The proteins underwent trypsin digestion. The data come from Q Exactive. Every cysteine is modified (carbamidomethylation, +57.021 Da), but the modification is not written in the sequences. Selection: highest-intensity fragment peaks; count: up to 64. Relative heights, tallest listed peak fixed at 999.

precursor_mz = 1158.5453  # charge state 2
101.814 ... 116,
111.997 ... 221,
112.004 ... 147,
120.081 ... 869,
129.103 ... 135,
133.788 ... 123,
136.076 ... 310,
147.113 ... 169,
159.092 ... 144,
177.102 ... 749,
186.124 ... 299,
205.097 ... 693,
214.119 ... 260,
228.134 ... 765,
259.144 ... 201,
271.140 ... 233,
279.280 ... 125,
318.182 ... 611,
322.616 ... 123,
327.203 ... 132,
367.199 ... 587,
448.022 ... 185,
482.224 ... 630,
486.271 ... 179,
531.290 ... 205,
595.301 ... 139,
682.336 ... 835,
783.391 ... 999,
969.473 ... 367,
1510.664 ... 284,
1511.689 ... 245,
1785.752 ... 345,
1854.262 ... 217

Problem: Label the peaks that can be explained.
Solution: y1 +K at 147.113, y3 +GY at 367.199, y4 +D at 482.224, y5 +I at 595.301, y6 +S at 682.336, y7 +T at 783.391, y8 +W at 969.473, y13 at 1510.664, b2 +GF at 205.097, b3 +I at 318.182, b5 +NV at 531.290, y1-H2O at 129.103, a2 at 177.102, int(NV-CO) at 186.124, int(NV) at 214.119, int(IN) at 228.134, int(INV) at 327.203, Imm-F at 120.081, Imm-Y at 136.076, Imm-W at 159.092

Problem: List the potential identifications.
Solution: GFINVTSSGGYTYWTSIDGYK
Reliability: firm, 99%